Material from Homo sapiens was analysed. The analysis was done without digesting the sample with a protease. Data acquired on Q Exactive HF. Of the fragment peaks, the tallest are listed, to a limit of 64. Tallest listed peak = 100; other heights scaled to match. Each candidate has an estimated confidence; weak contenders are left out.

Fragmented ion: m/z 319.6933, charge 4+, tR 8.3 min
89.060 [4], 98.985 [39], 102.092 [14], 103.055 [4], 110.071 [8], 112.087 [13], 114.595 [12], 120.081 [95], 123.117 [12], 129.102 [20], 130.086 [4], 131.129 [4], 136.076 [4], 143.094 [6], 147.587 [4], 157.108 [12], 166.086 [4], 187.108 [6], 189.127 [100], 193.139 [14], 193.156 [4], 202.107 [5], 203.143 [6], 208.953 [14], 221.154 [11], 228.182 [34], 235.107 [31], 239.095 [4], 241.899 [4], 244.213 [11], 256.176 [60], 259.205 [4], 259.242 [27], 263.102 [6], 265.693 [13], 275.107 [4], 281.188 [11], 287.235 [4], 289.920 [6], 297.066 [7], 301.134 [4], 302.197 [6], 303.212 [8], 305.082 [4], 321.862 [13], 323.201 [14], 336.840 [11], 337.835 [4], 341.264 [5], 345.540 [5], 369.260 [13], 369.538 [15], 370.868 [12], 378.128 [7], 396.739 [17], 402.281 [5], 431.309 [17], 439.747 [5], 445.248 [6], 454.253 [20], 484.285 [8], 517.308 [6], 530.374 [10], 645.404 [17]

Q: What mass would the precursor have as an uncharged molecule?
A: 1274.744 Da, i.e. (m/z − 1.00728) × 4.

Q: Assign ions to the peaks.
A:
303.212  y2
431.309  y3
530.374  y4
265.693  y4++
645.404  y5
323.201  y5++
396.739  y6++
454.253  y7++
256.176  b2
369.260  b3
484.285  b4
129.102  y1-H2O
130.086  y1-NH3
445.248  y7-H2O++
120.081  b2-NH3++
228.182  a2
341.264  a3
378.128  internal-DFD
112.087  R-NH3 immonium

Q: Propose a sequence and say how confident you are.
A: RVLDFDVKRK (confidence 99%)

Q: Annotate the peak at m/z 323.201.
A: It is y5++ at m/z 323.201: the last 5 residues (DVKRK), charge 2+.

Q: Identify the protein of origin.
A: E3 ubiquitin-protein ligase HUWE1 (HUWE1, Q7Z6Z7), residues 3990 to 3999.